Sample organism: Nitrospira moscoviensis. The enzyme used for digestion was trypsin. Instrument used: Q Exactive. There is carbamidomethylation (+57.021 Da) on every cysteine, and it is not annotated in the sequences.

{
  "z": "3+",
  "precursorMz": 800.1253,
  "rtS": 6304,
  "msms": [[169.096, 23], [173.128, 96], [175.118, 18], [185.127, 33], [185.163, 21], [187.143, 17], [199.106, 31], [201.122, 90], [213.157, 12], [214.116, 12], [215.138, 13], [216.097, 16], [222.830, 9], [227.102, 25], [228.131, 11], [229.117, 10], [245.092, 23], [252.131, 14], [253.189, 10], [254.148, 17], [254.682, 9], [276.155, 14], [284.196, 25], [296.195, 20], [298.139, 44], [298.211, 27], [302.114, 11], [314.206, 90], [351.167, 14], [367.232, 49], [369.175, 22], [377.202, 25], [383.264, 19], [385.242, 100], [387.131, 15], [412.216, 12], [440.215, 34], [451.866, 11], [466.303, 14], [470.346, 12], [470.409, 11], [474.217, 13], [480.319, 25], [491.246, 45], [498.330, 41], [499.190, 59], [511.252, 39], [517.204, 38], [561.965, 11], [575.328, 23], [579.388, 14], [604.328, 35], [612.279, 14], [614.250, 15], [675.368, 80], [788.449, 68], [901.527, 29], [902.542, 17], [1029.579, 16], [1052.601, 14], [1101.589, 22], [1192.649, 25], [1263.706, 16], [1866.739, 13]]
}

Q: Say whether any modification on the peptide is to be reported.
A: No, none to report.

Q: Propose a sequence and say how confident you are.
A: SIIAIVVPEAAAAYQILALNTEK
Confidence in the match: very high

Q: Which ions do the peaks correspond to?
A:
mz,ion
173.128,a2
185.127,internal IA
185.163,internal IV-CO
199.106,internal PE-CO
201.122,b2
213.157,internal IV
214.116,internal AAA
216.097,internal NT
227.102,internal PE
276.155,y2
284.196,internal AIV
296.195,b3-H2O
298.139,internal PEA
298.211,internal IIA
314.206,b3
367.232,b4-H2O
369.175,internal PEAA
377.202,y3
383.264,internal AIVV
385.242,b4
440.215,internal PEAAA
474.217,y4-NH3
480.319,b5-H2O
491.246,y4
498.330,b5
511.252,internal PEAAAA
579.388,b6-H2O
604.328,y5
675.368,y6
788.449,y7
901.527,y8
1029.579,y9
1192.649,y10
1263.706,y11

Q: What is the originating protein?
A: ParB-like N-terminal domain-containing protein (NITMOv2_0036, A0A0K2G6C6), residues 141 to 163.

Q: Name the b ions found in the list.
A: b2, b3, b4 and b5.

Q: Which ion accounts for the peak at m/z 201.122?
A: m/z 201.122 is assigned as b2, that is, the first 2 residues (SI), charge 1+.